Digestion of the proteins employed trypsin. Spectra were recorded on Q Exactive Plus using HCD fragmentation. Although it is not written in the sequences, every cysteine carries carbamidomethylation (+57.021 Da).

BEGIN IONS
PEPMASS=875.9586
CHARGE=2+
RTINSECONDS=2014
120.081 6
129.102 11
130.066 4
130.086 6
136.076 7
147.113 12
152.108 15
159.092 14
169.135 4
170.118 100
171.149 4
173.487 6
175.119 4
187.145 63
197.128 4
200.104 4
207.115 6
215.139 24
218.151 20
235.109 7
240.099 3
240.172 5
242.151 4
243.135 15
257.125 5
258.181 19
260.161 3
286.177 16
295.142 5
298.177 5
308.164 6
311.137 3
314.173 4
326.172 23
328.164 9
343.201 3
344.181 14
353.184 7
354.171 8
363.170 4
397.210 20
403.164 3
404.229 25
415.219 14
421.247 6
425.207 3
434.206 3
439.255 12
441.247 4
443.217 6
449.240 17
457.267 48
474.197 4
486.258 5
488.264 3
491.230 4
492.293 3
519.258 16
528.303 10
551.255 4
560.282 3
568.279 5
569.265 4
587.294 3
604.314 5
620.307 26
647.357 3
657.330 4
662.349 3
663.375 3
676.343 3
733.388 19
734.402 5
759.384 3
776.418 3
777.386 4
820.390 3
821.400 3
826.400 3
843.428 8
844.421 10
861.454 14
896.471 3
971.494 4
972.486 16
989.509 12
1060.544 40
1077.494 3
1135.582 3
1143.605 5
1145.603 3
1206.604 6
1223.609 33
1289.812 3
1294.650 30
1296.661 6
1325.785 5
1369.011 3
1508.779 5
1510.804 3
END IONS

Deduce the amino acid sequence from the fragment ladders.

Precursor m/z 875.9586 at 2+ works out to 1749.903 Da neutral mass.

y ladder (C-terminus first), start = water + proton (19.018):
y1 147.113: +128.095 = K
y2 218.151: +71.038 = A
y3 404.229: +186.078 = W
y4 519.258: +115.029 = D
y5 620.307: +101.049 = T
y6 733.388: +113.081 = L/I
y7 861.454: +128.066 = Q
y8 989.509: +128.055 = Q
y9 1060.544: +71.035 = A
y10 1223.609: +163.065 = Y
y11 1294.650: +71.041 = A
y? 1508.779: +214.129 = a gap (could be L/I + T, in either order)
Subtract the last y ion from the whole peptide (MH+): 242.13 = a gap (could be E + L/I, or K + N, in either order)

b series | from N-terminus | start H+ (1.007):
b2 243.135: +242.128 = a gap (could be E + L/I, or K + N, in either order)
b? 457.267: +214.132 = a gap (could be L/I + T, in either order)
b? 528.303: +71.036 = A

Reading, N- to C-terminus: [242.128][214.132]AYAQQLTDWAK (unresolved stretches are given as masses). L stands for leucine or isoleucine, which have the same mass.

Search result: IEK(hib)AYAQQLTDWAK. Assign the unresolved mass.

242.128 Da is IE, whose residues add up to 242.127.
214.132 Da is K(hib), whose residues add up to 214.132.
Total: 1749.894 Da calculated, 1749.903 Da from the precursor.

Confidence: very likely, 90%
Ion assignments: 129.102 -> y(1)-H2O, 130.086 -> y(1)-NH3, 136.076 -> imm Y, 147.113 -> y(1), 159.092 -> imm W, 200.104 -> int(AQ), 207.115 -> int(AY-CO), 215.139 -> a(2), 218.151 -> y(2), 235.109 -> int(AY), 242.151 -> int(QL), 243.135 -> b(2), 257.125 -> int(QQ), 258.181 -> int(K(hib)A-CO), 286.177 -> int(K(hib)A), 326.172 -> int(EK(hib)-H2O), 328.164 -> int(AQQ), 343.201 -> int(QLT), 344.181 -> int(EK(hib)), 363.170 -> int(YAQ), 397.210 -> int(EK(hib)A-H2O), 403.164 -> int(TDW), 404.229 -> y(3), 415.219 -> int(EK(hib)A), 434.206 -> int(AYAQ), 439.255 -> b(3)-H2O, 441.247 -> int(AQQL), 449.240 -> int(K(hib)AY), 457.267 -> b(3), 474.197 -> int(TDWA), 491.230 -> int(YAQQ), 519.258 -> y(4), 528.303 -> b(4), 620.307 -> y(5), 733.388 -> y(6), 844.421 -> y(7)-NH3, 861.454 -> y(7), 971.494 -> y(8)-H2O, 972.486 -> y(8)-NH3, 989.509 -> y(8), 1060.544 -> y(9), 1223.609 -> y(10), 1294.650 -> y(11), 1508.779 -> y(12)